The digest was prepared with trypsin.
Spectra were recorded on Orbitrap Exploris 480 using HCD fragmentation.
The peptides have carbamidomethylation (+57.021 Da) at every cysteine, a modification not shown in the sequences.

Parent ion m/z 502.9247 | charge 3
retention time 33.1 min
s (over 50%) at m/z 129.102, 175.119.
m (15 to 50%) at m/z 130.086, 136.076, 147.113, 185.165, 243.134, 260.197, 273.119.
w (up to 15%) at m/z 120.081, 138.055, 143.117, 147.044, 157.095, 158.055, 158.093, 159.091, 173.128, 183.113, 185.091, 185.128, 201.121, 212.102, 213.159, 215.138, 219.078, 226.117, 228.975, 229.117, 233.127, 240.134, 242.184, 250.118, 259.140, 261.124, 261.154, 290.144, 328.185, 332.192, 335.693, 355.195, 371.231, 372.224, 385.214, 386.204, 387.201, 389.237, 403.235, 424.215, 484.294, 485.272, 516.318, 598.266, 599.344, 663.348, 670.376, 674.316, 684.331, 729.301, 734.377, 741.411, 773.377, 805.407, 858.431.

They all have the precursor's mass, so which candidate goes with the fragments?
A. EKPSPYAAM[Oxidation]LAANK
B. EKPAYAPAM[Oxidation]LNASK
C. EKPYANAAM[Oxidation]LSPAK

Result: A, EKPSPYAAM[Oxidation]LAANK.

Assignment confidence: near certain
Interpreted peaks: 129.102 [y1-H2O+], 130.086 [y1-NH3+], 136.076 [immonium Y], 147.113 [y1+], 240.134 [b2-H2O+], 261.154 [y2+], 332.192 [y3+], 355.195 [b3+], 386.204 [y4-NH3+], 387.201 [b7++], 403.235 [y4+], 424.215 [b4-H2O+], 516.318 [y5+], 663.348 [y6+], 684.331 [b6-H2O+], 734.377 [y7+], 773.377 [b7+]